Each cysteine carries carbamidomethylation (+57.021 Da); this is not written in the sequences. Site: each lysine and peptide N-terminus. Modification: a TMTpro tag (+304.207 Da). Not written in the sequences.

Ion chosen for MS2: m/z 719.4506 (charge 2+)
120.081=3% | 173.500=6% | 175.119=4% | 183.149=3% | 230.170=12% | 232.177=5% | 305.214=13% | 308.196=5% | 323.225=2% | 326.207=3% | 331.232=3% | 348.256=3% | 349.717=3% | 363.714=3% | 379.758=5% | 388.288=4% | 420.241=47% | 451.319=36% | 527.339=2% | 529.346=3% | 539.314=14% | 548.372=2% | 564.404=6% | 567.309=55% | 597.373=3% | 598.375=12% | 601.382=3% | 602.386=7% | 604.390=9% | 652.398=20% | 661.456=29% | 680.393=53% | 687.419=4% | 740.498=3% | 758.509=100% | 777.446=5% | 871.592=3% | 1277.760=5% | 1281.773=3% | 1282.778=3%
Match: DFLPPLK
Certainty: confident, 99%
Elemental formula: C57[13C]14H114N10[15N]4O16
Matched intensity: 79%
Observed mass: 1436.887 Da
Matched peaks:
758.509  y4
567.309  b2
680.393  b3
420.241  b1
451.319  y1
661.456  y3
652.398  a3
539.314  a2
305.214  whole tag
564.404  y2
379.758  y4++
308.196  internal LPP
777.446  b4
120.081  imm(F)
871.592  y5
740.498  y4-H2O

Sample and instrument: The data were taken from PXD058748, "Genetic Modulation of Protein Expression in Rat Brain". The sample under study is from Rattus norvegicus. Sample conditions: material: whole brain. The protein sample was treated with trypsin for digestion. MS instrument: Orbitrap Fusion | fragmentation: HCD.